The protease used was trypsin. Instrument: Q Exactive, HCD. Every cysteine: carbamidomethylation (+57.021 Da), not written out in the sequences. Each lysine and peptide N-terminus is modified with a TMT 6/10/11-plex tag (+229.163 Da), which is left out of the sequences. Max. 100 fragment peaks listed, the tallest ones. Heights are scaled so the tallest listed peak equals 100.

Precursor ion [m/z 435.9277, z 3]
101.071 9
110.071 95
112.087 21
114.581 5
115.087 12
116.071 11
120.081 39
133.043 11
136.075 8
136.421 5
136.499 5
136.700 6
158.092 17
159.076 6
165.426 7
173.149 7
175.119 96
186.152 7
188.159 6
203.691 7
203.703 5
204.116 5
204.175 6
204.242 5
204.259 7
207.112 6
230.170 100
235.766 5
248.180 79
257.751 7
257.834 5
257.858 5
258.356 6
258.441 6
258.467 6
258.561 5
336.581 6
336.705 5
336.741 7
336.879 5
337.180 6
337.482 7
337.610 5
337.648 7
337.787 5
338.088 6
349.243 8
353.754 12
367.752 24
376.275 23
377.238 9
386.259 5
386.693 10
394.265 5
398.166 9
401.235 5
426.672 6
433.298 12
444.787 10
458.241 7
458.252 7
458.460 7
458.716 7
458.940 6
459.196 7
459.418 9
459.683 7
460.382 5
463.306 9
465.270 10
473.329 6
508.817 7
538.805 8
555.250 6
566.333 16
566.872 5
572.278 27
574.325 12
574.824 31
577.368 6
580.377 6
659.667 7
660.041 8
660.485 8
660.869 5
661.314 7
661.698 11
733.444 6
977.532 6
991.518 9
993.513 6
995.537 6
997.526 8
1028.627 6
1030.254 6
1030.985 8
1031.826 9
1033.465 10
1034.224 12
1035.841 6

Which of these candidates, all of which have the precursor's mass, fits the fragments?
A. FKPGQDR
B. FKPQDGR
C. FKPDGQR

The answer is A, FKPGQDR. Matched b and y ions stand at 8 for A, 6 for B and 6 for C.

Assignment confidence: highly likely
Peak identities:
ion	m/z
immonium Q	101.071
immonium R-NH3	112.087
immonium F	120.081
y1-NH3	158.092
y1	175.119
cleaved tag	230.170
a1	349.243
b2^2+	367.752
b1	377.238
int(PGQD)	398.166
b4^2+	444.787
y6^2+	465.270
b5^2+	508.817
y5-NH3	555.250
b6^2+	566.333
y5	572.278